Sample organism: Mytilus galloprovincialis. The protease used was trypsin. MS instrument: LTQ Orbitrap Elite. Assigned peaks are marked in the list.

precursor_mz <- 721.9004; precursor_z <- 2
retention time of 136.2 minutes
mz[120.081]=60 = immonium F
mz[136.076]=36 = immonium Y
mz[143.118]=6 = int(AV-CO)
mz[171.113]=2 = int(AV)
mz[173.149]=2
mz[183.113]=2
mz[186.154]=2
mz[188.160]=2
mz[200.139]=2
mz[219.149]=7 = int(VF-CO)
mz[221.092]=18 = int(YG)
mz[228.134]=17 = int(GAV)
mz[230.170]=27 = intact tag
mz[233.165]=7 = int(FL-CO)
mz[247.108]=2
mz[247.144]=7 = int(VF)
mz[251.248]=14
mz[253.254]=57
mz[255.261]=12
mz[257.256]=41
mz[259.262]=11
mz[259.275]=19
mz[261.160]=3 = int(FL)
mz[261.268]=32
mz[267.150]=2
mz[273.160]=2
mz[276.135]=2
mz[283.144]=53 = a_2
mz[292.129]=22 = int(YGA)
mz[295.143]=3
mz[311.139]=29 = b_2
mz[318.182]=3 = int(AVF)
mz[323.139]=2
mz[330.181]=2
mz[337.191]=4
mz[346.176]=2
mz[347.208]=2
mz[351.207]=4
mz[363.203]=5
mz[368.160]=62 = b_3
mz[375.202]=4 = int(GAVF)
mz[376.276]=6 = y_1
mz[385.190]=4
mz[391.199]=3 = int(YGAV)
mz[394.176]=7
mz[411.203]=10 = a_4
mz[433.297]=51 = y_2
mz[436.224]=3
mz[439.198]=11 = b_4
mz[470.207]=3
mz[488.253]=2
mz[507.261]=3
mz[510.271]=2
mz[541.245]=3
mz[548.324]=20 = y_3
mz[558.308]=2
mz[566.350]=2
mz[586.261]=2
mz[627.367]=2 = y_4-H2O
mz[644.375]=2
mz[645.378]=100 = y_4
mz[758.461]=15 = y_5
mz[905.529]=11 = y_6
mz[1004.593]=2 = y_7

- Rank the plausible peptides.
  FYGAVFLPDGK[+229.1629] - confident, 99%